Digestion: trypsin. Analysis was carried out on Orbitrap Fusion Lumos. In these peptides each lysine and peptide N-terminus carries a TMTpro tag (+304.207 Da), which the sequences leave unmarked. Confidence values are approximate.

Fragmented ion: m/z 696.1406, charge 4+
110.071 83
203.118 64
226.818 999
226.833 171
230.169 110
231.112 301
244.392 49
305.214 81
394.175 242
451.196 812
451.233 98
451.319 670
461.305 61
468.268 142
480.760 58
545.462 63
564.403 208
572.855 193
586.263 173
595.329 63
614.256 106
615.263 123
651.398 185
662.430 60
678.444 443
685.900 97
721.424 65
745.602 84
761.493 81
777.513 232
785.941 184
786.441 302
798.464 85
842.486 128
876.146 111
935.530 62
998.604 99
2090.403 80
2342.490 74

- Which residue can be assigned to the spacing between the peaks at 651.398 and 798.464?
  They sit 147.066 apart, and that matches phenylalanine (F) (residue mass 147.068).

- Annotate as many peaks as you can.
  y1	451.319
y3	651.398
y4	798.464
y5	935.530
y5(2+)	468.268
b4(2+)	572.855
b6(2+)	685.900
b7(2+)	721.424
b8(2+)	785.941
b9(2+)	842.486
imm. H	110.071
tag ion	305.214
b8(2+) 13C	786.441

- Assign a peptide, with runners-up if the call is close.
  KPYFPEAELYHFAEK
Reliability: secure
Other possibilities: n/a

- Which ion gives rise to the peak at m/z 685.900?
  You are looking at b6(2+) at m/z 685.900, which corresponds to the first 6 residues (KPYFPE), charge 2+.

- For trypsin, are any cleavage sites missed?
  None present.

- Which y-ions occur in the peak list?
  y1, y3, y4 and y5.

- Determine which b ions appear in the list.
  b4, b6, b7, b8 and b9.